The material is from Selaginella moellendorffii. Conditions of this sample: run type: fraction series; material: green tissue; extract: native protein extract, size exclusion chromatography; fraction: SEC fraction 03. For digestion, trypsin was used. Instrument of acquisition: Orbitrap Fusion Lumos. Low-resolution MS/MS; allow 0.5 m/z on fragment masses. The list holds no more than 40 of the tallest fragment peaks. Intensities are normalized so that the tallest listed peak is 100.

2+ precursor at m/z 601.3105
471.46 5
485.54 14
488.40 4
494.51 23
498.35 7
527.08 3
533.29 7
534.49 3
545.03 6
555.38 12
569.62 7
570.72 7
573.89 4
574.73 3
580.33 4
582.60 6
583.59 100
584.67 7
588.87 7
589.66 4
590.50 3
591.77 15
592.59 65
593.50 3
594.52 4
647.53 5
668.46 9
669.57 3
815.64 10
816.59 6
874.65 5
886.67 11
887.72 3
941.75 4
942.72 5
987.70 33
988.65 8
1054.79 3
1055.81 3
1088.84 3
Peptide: LTTAM(+15.99)LGTSYK, probability 0.99
Modified residues: oxidation on M5
Molecular formula: C52H88N12O18S
Calculated mass: 1200.6060 Da
Cleavages seen: 8 of 10
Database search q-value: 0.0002
Order not fixed by the main ion series: T8-Y10
Interpreted peaks: 498.35 = y4; 555.38 = y5; 668.46 = y6; 815.64 = y7; 886.67 = y8; 987.70 = y9; 494.51 = y9^2; 1088.84 = y10; 545.03 = y10^2; 647.53 = b6; 1055.81 = b10; 485.54 = y9-H2O^2; 874.65 = b9-H2O; 592.59 = prec-H2O^2; 669.57 = y6 M+1; 816.59 = y7 M+1; 887.72 = y8 M+1; 988.65 = y9 M+1